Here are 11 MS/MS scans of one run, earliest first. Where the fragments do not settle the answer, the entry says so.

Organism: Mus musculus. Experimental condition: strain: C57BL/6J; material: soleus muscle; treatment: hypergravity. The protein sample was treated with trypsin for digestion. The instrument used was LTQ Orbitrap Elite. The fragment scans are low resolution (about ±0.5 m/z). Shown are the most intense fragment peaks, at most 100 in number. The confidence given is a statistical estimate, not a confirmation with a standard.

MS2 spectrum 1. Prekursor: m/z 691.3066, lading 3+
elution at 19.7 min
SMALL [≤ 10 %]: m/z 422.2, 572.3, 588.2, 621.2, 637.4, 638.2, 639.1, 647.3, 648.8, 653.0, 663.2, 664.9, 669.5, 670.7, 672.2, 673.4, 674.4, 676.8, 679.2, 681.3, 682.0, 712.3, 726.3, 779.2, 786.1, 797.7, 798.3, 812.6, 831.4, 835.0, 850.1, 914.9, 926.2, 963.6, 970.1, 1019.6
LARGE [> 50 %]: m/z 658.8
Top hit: SRSSS[Phospho]RAEANDQDAIQEK (prob. 0.30); alternatively SRS[Phospho]SSRAEANDQDAIQEK (prob. 0.25); alternatively SRSS[Phospho]SRAEANDQDAIQEK (prob. 0.20); alternatively S[Phospho]RSSSRAEANDQDAIQEK (prob. 0.10)
Positional isomers that this scan does not fully resolve.
Assigned peaks (best match): 572.3 b11-H3PO4^2; 658.8 parent-H3PO4^3

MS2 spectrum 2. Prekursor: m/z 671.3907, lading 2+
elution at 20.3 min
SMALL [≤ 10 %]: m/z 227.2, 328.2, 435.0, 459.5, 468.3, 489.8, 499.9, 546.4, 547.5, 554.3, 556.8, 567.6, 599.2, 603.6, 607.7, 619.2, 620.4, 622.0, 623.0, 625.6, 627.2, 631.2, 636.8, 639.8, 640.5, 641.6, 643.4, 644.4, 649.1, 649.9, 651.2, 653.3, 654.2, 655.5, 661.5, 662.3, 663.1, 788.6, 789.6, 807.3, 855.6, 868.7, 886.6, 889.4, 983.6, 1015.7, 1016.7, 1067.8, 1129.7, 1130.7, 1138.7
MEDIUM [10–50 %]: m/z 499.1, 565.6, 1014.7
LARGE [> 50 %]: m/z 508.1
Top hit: VLDPEGK[Carbamidomethyl]GTIKK (prob. 0.45); alternatively VLDPEGKGTIK[Carbamidomethyl]K (prob. 0.15); alternatively VLDPEGKGTIKK[Carbamidomethyl] (prob. 0.10)
Positional isomers that this scan does not fully resolve.
Assigned peaks (best match): 328.2 b3; 499.1 y9-H2O^2; 508.1 y9^2; 565.6 y10^2; 622.0 y11^2; 788.6 y7; 789.6 y7 iso1; 1014.7 y9; 1015.7 y9 iso1; 1129.7 y10; 1130.7 y10 iso1

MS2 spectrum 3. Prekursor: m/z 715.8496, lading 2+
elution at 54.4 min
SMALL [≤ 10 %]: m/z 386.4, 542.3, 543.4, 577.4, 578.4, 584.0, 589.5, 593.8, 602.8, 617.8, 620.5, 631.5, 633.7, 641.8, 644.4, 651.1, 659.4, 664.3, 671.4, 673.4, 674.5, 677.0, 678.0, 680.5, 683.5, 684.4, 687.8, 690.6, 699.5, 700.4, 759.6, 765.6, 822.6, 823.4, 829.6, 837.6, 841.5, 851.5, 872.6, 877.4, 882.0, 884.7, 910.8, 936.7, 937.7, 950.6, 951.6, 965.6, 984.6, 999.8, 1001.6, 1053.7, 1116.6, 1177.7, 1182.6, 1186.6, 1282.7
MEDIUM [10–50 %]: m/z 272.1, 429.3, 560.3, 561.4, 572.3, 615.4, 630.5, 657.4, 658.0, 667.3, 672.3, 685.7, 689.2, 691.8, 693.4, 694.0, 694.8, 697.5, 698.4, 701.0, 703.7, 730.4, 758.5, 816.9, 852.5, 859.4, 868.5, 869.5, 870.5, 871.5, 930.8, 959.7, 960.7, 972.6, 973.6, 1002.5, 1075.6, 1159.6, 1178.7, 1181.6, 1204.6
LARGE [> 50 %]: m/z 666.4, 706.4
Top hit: LIEDTEDWR[Deamidated]PR (prob. 0.90)
PTMs: citrullination on R9 | Theoretical neutral mass: 1429.6838 Da
Assigned peaks: 272.1 y2; 429.3 y3; 572.3 b5; 602.8 y9^2; 615.4 y4; 659.4 y10^2; 683.5 b6-H2O; 706.4 parent-H2O^2; 730.4 y5; 841.5 y6-H2O; 859.4 y6; 960.7 y7; 984.6 b8-H2O; 1002.5 b8; 1075.6 y8; 1159.6 b9; 1186.6 y9-H2O; 1204.6 y9

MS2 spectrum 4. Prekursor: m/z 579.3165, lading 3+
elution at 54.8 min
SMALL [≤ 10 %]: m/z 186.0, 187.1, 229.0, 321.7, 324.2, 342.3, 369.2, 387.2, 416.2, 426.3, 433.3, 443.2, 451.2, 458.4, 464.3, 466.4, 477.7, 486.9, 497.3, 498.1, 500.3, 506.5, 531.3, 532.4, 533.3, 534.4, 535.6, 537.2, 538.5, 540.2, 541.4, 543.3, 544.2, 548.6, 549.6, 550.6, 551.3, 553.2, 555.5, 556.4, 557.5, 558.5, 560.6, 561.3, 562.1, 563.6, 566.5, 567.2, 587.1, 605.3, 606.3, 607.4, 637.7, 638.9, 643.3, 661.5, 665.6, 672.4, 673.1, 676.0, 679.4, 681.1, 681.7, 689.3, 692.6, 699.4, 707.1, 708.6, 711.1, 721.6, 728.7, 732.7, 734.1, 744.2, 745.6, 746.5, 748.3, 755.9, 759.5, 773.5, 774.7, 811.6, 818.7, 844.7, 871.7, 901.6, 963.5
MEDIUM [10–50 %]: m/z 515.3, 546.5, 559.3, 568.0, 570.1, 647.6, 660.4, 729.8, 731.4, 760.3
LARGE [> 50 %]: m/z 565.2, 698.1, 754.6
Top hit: [Carbamyl]-GKLTYTQQLEDLKR (prob. 0.55); alternatively GK[Carbamyl]LTYTQQLEDLKR (prob. 0.35)
Positional isomers that this scan does not fully resolve.
Assigned peaks (best match): 229.0 b2; 342.3 b3; 416.2 y3; 443.2 b4; 515.3 y8^2; 531.3 y4; 532.4 y4 iso1; 647.6 y10^2; 660.4 y5; 661.5 y5 iso1; 698.1 y11^2; 754.6 y12^2; 773.5 y6; 774.7 y6 iso1; 901.6 y7; 963.5 b8

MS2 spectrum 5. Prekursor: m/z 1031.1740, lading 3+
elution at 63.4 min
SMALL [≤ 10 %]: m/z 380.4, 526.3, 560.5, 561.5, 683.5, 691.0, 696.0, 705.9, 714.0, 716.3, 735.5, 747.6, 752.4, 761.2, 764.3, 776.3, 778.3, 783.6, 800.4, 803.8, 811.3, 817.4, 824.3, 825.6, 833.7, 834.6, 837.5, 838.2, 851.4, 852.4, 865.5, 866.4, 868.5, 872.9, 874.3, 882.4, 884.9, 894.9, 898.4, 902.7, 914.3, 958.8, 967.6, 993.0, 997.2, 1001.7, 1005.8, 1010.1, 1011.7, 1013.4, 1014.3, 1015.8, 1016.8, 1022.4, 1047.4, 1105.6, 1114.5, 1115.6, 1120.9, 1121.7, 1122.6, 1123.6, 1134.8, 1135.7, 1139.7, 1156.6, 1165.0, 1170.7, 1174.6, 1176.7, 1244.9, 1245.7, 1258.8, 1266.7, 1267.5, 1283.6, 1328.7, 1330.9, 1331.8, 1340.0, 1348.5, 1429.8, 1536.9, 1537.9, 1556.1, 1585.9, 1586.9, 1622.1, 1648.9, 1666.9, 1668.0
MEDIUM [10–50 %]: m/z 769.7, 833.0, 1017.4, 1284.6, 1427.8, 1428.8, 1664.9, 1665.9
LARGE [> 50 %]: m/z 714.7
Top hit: HFIQPQ[Deamidated]NPC[Carbamidomethyl]GSRLQPPGPEVSGFPSQTK (prob. 0.70); alternatively HFIQPQN[Deamidated]PC[Carbamidomethyl]GSRLQPPGPEVSGFPSQTK (prob. 0.10)
Positional isomers that this scan does not fully resolve.
Assigned peaks (best match): 526.3 b4; 714.7 y14^2; 764.3 y7; 769.7 y15-H2O^2 or y15-NH3^2; 833.0 b14^2; 851.4 y8; 852.4 y8 iso1; 1170.7 y22^2; 1266.7 b23^2; 1267.5 b11; 1283.6 y24^2; 1427.8 y14; 1428.8 y14 iso1; 1536.9 b13; 1537.9 b13 iso1; 1664.9 b14; 1665.9 b14 iso1

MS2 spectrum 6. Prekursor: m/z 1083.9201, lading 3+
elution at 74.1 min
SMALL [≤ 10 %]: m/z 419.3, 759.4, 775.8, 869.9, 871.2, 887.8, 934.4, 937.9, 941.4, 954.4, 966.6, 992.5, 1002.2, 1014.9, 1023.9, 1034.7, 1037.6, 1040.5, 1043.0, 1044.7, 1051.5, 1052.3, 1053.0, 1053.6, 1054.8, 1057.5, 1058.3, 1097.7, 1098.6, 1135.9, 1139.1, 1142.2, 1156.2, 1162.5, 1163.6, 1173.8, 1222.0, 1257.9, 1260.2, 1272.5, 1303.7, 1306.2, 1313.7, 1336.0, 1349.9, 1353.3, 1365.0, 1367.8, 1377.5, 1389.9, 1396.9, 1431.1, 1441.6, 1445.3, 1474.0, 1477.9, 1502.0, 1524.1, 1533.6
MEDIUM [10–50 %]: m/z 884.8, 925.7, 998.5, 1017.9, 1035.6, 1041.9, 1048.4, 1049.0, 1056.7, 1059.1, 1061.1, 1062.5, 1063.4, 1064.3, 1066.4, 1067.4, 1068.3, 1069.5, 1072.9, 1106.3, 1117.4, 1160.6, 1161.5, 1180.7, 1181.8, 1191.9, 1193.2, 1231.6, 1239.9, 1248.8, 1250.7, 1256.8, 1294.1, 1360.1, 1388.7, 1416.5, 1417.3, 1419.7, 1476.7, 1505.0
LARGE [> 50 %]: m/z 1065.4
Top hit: K[Carbamidomethyl]IAEQELLDASERVQLLHTQNTSLINTK (prob. 0.10); alternatively KIAEQELLD[Carbamidomethyl]ASERVQLLHTQNTSLINTK (prob. 0.05); alternatively [Carbamidomethyl]-KIAEQELLDASERVQLLHTQNTSLINTK (prob. 0.05); alternatively KIAE[Carbamidomethyl]QELLDASERVQLLHTQNTSLINTK (prob. 0.05)
Positional isomers that this scan does not fully resolve.
Assigned peaks (best match): 759.4 y7-NH3; 884.8 b15^2; 941.4 b16^2; 998.5 y17^2; 1041.9 y18^2; 1097.7 b9; 1098.6 b9 iso1; 1180.7 b20^2; 1256.8 y11; 1257.9 y11 iso1; 1388.7 b24^2; 1445.3 b25^2; 1476.7 y26^2; 1502.0 b26^2

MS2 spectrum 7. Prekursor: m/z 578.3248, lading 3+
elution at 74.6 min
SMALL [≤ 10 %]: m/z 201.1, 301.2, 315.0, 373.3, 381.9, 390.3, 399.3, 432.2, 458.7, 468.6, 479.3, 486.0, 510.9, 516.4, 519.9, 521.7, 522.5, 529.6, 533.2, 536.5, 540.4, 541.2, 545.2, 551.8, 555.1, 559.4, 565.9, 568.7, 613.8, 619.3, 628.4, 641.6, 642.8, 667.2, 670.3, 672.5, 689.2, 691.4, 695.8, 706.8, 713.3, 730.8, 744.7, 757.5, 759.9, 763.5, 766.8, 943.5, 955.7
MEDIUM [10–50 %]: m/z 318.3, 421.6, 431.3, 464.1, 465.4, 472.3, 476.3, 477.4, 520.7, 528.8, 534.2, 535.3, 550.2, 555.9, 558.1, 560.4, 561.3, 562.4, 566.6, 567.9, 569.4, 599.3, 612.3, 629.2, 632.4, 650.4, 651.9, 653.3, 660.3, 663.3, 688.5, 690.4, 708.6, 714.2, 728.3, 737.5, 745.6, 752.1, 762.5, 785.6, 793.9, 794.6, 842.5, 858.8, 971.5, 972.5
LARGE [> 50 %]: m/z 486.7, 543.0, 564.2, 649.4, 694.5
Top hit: RIESLNEEIAFLK[Carbamyl]K (prob. 0.90)
PTMs: carbamylation on K13 | Theoretical neutral mass: 1731.9519 Da
Assigned peaks: 318.3 y2; 381.9 y6^2; 399.3 b3; 431.3 y3; 477.4 b8-H2O^2; 486.7 b8^2; 510.9 y8^2; 543.0 b9^2; 560.4 y4-H2O; 567.9 y9^2; 569.4 b10-H2O^2; 599.3 b5; 649.4 y5; 650.4 y5 iso1; 651.9 b11^2; 708.6 b12^2; 713.3 b6; 762.5 y6; 763.5 y6 iso1; 793.9 b13^2; 971.5 b8; 972.5 b8 iso1

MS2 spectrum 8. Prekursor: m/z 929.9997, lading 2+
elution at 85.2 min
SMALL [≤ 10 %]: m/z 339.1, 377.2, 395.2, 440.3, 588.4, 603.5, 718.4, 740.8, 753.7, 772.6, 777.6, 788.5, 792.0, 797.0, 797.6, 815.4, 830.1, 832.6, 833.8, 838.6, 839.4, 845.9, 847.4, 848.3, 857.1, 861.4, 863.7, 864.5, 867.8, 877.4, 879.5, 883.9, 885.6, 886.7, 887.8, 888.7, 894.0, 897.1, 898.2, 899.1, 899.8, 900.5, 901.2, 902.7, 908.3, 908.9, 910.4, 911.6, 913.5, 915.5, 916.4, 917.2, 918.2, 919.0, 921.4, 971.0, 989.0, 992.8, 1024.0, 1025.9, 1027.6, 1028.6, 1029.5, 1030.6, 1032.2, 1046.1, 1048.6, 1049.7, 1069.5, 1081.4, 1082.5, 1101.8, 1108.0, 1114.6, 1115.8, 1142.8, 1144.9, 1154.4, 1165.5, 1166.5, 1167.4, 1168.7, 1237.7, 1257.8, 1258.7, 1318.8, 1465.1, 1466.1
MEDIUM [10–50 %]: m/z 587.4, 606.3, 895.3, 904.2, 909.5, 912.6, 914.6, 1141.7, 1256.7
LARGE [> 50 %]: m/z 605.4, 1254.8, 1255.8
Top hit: LLEGEESRINLPIQTF (prob. 0.99)
PTMs: none | Theoretical neutral mass: 1857.9836 Da
Assigned peaks: 587.4 y5-H2O; 605.4 y5; 606.3 y5 iso1; 718.4 y6; 832.6 y7; 833.8 y7 iso1; 914.6 b8; 915.5 b8 iso1; 1027.6 b9; 1028.6 b9 iso1; 1101.8 y9; 1141.7 b10; 1142.8 b10 iso1; 1237.7 b11-NH3; 1254.8 b11; 1255.8 b11 iso1; 1465.1 b13; 1466.1 b13 iso1

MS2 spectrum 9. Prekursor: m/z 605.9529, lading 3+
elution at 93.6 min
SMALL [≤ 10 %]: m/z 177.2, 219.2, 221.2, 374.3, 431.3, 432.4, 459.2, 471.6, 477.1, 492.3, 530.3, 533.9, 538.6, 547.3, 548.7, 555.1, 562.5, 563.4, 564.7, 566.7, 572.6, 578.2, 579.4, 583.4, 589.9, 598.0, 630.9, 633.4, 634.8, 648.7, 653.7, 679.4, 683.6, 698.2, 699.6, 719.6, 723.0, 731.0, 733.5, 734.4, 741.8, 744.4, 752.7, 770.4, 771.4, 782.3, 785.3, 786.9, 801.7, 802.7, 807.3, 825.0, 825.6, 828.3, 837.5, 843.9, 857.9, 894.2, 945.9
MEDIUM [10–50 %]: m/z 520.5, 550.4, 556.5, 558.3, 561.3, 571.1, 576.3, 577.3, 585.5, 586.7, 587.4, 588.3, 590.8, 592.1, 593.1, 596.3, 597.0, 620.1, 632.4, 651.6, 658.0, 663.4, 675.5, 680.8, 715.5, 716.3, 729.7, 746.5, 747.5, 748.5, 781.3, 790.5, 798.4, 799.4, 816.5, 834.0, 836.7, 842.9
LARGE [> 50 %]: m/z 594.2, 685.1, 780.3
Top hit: none found

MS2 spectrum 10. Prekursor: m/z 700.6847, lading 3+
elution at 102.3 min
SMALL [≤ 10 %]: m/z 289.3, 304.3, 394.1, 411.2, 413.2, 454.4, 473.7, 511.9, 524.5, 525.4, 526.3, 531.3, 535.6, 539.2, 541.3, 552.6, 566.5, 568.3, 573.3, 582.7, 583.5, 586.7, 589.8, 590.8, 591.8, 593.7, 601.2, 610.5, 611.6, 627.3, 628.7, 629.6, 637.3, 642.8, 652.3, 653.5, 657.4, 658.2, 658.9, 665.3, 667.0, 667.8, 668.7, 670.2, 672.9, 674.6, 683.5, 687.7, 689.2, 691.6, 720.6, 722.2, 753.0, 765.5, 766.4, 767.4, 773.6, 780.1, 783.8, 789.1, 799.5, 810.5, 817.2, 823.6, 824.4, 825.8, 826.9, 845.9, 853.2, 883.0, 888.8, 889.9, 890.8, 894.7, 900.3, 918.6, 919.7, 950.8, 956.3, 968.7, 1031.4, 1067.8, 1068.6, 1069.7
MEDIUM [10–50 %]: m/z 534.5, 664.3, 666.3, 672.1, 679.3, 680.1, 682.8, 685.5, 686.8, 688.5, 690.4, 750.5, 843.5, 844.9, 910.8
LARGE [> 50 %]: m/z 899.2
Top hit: unidentified

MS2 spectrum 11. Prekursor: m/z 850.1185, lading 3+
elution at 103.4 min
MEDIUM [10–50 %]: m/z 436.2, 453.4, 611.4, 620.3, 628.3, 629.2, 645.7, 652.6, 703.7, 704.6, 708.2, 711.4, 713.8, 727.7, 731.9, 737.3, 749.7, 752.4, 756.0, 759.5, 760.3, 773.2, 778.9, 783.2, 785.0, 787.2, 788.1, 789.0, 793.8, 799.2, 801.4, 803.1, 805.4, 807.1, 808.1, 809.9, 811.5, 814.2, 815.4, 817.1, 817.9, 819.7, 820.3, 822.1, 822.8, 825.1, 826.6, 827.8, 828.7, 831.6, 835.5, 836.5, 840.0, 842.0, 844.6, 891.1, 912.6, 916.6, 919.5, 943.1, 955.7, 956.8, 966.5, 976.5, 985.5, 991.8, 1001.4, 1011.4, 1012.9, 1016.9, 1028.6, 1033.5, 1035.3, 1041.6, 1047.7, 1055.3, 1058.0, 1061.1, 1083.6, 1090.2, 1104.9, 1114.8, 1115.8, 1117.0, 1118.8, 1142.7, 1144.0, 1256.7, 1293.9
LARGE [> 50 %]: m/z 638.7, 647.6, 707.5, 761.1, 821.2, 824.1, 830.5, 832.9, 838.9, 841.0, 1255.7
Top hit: LLEGEESR[Deamidated]INLPIQTFSALNFR (prob. 0.40)
Assigned peaks: 436.2 y3; 620.3 y5; 628.3 b11^2; 647.6 y11^2; 707.5 y6; 761.1 y13^2; 817.9 y14^2; 955.7 y8; 956.8 y8 iso1; 1028.6 b9; 1083.6 y9; 1142.7 b10; 1255.7 b11; 1256.7 b11 iso1; 1293.9 y11